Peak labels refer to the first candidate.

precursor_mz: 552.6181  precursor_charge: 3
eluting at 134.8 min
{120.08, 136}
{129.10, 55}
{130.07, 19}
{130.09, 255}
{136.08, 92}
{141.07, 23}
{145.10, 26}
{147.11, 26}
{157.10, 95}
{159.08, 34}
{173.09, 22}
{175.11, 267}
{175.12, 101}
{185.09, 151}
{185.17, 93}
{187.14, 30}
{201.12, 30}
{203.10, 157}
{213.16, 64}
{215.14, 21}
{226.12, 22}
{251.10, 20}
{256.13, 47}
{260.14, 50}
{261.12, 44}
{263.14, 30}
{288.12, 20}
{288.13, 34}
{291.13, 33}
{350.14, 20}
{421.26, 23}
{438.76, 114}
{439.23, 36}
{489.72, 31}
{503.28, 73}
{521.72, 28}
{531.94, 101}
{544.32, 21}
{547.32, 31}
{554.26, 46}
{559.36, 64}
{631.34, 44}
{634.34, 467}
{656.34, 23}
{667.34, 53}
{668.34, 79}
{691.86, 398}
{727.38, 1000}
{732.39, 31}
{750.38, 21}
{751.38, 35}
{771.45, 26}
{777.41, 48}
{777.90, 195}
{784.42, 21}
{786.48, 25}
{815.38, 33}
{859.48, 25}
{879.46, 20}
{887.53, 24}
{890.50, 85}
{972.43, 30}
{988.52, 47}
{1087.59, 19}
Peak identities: 120.08 immonium F | 136.08 immonium Y | 145.10 int TA-CO | 173.09 int TA | 175.11 a2 | 175.12 y1 | 185.09 b2-H2O | 203.10 b2 | 256.13 b3-H2O | 263.14 int YV | 288.12 int TAD | 350.14 int ADY | 421.26 y3 | 438.76 y7++ | 503.28 y8++ | 634.34 y10++ | 691.86 y11++ | 727.38 y12++ | 777.90 y13++ | 859.48 y7-NH3 | 988.52 y8-NH3 | 1087.59 y9-NH3
Peptide: TTADYVEGRIEVFR
Probability correct: 99%
PTMs: none | Molecular formula: C73H114N20O24 | Monoisotopic mass: 1654.8315 Da | Error: +0.6 ppm | Share of listed intensity explained: 64% | Protein match: RE02581p (Nrd1, Q5U158) | Position in protein: 918-931 | Measured neutral mass: 1654.832 Da | Residues the ladder does not order: Y5-V6, G8-E11, V12-F13

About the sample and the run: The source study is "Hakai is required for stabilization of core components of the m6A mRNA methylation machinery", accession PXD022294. The material is from Drosophila melanogaster. Experimental condition: strain: S2R+; material: cells; genotype: control knockdown (lacZ dsRNA). Proteins were cut into peptides with trypsin. Instrument: Q Exactive Plus; fragmentation: HCD.